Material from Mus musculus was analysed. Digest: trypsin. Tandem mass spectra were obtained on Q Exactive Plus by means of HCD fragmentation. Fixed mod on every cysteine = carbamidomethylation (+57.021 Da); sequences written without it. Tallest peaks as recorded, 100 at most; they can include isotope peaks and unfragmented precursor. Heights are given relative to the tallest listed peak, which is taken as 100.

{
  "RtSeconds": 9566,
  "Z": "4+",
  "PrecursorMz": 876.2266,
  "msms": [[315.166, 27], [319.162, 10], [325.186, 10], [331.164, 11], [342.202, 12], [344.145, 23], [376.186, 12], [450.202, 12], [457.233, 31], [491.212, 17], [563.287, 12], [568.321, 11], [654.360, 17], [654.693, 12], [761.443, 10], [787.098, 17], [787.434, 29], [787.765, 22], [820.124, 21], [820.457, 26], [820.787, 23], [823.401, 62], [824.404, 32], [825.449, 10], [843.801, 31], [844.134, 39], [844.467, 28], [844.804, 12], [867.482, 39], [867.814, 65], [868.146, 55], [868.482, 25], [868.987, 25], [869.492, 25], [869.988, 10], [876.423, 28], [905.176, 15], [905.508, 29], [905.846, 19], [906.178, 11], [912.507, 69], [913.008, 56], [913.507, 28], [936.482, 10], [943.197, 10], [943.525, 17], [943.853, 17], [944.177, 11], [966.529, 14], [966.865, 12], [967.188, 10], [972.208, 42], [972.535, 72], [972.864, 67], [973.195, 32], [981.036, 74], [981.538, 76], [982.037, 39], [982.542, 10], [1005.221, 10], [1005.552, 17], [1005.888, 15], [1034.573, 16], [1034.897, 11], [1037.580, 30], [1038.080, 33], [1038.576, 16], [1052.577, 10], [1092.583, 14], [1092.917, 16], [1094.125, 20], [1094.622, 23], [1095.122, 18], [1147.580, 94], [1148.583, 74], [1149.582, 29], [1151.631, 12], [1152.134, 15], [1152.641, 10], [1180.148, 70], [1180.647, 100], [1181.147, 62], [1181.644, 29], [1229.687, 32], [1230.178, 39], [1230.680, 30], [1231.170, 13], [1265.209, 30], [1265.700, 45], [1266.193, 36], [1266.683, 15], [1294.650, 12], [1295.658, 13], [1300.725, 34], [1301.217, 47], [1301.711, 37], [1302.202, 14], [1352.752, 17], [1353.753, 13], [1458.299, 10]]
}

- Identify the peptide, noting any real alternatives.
  - LNSSSVSNLAAVGDLLHSSQASLTAALGLRPAPAGR	99%

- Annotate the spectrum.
  568.321 y6+, 761.443 y16++, 912.507 y19++, 981.036 y20++, 654.360 y20+++, 1037.580 y21++, 1094.125 y22++, 1151.631 y23++, 1180.148 y24++, 787.098 y24+++, 1229.687 y25++, 820.124 y25+++, 1265.209 y26++, 843.801 y26+++, 1300.725 y27++, 867.482 y27+++, 905.176 y28+++, 943.197 y29+++, 972.208 y30+++, 1005.221 y31+++, 315.166 b3+, 654.693 y20+++ isotope, 787.434 y24+++ isotope, 787.765 y24+++ 2nd isotope, 820.457 y25+++ isotope, 820.787 y25+++ 2nd isotope, 844.134 y26+++ isotope, 844.467 y26+++ 2nd isotope, 844.804 y26+++ 3rd isotope, 867.814 y27+++ isotope, 868.146 y27+++ 2nd isotope, 868.482 y27+++ 3rd isotope, 905.508 y28+++ isotope, 905.846 y28+++ 2nd isotope, 906.178 y28+++ 3rd isotope, 913.008 y19++ isotope, 913.507 y19++ 2nd isotope, 943.525 y29+++ isotope, 943.853 y29+++ 2nd isotope, 972.535 y30+++ isotope, 972.864 y30+++ 2nd isotope, 973.195 y30+++ 3rd isotope, 981.538 y20++ isotope, 982.037 y20++ 2nd isotope, 982.542 y20++ 3rd isotope, 1005.552 y31+++ isotope, 1005.888 y31+++ 2nd isotope, 1038.080 y21++ isotope, 1038.576 y21++ 2nd isotope, 1094.622 y22++ isotope, 1095.122 y22++ 2nd isotope, 1152.134 y23++ isotope, 1152.641 y23++ 2nd isotope, 1180.647 y24++ isotope, 1181.147 y24++ 2nd isotope, 1181.644 y24++ 3rd isotope, 1230.178 y25++ isotope, 1230.680 y25++ 2nd isotope, 1301.217 y27++ isotope, 1301.711 y27++ 2nd isotope, 1302.202 y27++ 3rd isotope
Probable co-eluting peptide: LDLDFPNLPYLMDGK, 2+, precursor 875.94. Ions: 319.162 y3+, 342.202 b3+, 450.202 y4+, 457.233 b4+, 563.287 y5+, 823.401 y7+, 936.482 y8+, 1147.580 y10+, 1294.650 y11+